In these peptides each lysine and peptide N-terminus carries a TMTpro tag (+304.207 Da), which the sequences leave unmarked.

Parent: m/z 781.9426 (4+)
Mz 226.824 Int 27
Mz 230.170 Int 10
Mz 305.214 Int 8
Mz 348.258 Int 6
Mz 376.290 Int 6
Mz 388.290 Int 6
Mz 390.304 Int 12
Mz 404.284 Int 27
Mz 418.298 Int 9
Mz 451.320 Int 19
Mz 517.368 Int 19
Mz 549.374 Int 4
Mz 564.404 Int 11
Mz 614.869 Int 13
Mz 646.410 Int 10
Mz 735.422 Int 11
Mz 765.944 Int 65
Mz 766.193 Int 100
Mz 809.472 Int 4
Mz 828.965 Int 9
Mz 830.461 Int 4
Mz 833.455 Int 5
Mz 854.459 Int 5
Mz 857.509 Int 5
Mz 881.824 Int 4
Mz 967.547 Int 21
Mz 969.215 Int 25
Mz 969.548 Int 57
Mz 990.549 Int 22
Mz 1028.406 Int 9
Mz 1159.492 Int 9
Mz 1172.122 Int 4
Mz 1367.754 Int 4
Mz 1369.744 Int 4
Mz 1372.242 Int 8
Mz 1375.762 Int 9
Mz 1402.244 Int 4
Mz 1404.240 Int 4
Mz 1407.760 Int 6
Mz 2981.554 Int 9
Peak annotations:
  451.320 y1 +K
  564.404 y2 +I
  614.869 y8^2
  828.965 y12^2
  735.422 y14^3 +KD
  830.461 y17^3 +GID
  418.298 b1 +I
  854.459 b18^3
  857.509 b6-CH4SO
  390.304 a1
  765.944 precursor-CH4SO^4
  305.214 intact tag
  766.193 precursor-CH4SO^4+i
Call: IM(ox)AGIDKDIEGEARPQPDIK
Reliability: highly likely, 90%
Other possibilities: -
Calculated mass: 3123.7420 Da | Explained intensity: 46% | Bonds covered: 7 of 19 | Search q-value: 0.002 | Observed mass: 3123.741 Da | Order not fixed by the main ion series: M2-A3, G4-D6, K7-D8, I9-E12, A13-D18

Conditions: Proteins were digested with trypsin. Instrument: Orbitrap Fusion Lumos.